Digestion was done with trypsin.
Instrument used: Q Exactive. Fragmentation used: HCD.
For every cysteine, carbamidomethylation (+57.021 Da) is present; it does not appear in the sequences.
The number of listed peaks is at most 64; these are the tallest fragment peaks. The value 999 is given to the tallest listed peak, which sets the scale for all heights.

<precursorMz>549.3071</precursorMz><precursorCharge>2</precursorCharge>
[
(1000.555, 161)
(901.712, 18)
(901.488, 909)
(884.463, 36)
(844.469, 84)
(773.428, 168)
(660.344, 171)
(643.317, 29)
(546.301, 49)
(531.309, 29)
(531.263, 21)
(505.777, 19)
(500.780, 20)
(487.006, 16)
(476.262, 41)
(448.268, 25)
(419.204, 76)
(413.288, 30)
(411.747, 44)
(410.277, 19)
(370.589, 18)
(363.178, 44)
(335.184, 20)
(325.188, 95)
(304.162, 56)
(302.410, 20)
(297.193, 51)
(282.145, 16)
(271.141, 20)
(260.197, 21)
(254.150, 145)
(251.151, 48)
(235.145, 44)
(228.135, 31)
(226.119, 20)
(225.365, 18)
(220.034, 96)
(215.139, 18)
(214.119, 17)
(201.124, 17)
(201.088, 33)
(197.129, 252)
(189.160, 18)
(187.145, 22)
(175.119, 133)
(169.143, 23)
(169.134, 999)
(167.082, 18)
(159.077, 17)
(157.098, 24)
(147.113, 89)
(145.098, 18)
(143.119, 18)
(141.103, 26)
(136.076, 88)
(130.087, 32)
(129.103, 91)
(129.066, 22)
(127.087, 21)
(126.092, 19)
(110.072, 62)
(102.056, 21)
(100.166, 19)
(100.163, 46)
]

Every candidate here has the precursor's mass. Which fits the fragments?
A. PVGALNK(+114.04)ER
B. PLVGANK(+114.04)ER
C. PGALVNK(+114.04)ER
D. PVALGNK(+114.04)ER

A, sequence PVGALNK(+114.04)ER.

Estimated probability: 99%
Fragment ions: 102.056 is Imm-E; 129.066 is int GA; 129.103 is int VG-28; 157.098 is int VG; 169.134 is a2; 175.119 is y1; 197.129 is b2; 228.135 is int LN; 254.150 is b3; 297.193 is a4; 304.162 is y2; 325.188 is b4; 500.780 is y8^2; 546.301 is y3; 643.317 is y4-17; 660.344 is y4; 773.428 is y5; 844.469 is y6; 884.463 is y7-17; 901.488 is y7; 1000.555 is y8